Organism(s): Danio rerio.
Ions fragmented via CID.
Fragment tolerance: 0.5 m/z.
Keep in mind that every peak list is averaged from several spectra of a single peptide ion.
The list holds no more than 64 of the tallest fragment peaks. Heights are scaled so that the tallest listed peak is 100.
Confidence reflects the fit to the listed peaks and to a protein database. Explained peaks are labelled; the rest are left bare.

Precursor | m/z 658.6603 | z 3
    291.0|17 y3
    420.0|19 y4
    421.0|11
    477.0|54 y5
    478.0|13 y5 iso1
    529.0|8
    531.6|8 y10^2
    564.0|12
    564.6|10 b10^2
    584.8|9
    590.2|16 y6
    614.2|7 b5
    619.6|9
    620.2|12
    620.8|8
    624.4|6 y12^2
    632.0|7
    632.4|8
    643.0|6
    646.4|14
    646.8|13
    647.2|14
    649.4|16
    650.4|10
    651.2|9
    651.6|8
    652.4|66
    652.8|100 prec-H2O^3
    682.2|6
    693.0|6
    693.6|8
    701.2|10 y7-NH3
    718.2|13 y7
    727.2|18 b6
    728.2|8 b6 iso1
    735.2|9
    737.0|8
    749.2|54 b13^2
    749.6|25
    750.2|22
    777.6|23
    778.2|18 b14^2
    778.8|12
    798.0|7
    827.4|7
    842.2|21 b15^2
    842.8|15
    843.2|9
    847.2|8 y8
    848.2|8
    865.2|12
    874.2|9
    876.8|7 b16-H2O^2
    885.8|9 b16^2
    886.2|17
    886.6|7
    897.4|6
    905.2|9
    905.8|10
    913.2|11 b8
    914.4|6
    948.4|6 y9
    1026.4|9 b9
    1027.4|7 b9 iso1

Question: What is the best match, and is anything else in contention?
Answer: NLQEEIADLTEQIGESGK, 99%

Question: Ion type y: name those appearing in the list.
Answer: y3, y4, y5, y6, y7, y8, y9, y10 and y12.

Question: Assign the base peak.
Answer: m/z 652.8: prec-H2O^3, the whole peptide after loss of water.

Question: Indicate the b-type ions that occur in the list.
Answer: b5, b6, b8, b9, b10, b13, b14, b15 and b16.